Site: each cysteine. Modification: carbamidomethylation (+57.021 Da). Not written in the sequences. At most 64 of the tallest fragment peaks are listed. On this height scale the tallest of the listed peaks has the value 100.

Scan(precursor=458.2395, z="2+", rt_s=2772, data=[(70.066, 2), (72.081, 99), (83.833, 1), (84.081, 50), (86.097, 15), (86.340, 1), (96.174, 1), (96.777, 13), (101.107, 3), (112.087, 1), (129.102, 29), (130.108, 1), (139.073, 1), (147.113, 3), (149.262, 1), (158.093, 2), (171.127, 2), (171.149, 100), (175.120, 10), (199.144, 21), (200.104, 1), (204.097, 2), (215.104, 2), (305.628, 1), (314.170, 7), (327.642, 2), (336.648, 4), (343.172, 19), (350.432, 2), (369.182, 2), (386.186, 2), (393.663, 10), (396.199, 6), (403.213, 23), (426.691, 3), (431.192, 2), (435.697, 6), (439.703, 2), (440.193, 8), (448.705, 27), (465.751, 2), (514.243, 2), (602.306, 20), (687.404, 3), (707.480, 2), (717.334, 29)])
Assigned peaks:
175.120 → y1 +R
403.213 → y3 +PM
602.306 → y5 +AQ
717.334 → y6 +D
199.144 → b2 +VV
314.170 → b3 +D
158.093 → y1-NH3
386.186 → y3-NH3
514.243 → y4-NH3
171.149 → a2
200.104 → AQ internal
215.104 → VD internal
70.066 → Imm-P
72.081 → Imm-V
112.087 → Imm-R-NH3
Top candidate: VVDAQPMR (95%)
Chemical formula: C38H66N12O12S | Calculated mass: 914.4644 Da | Precursor error: +0.1 ppm | Matched intensity: 59% | Cleavages seen: 4 of 7 | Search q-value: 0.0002 | Protein: Sulfate adenylyltransferase subunit 1 (cysN, Q8X7X7) | Protein positions: 240-247 | Stretches of unproven order: A4-Q5, P6-M7

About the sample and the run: The study's record names Escherichia coli and Bacillus subtilis subsp. subtilis 6051-HGW. Conditions of this sample: strain: K12; material: cells; medium: M9 minimal medium with glucose; treatment: glucose-2-13C labeling; dose: 0% 13C2 glucose (natural abundance). The digest was prepared with trypsin. The peptide ions were fragmented by HCD; the mass spectrometer was Q Exactive Plus.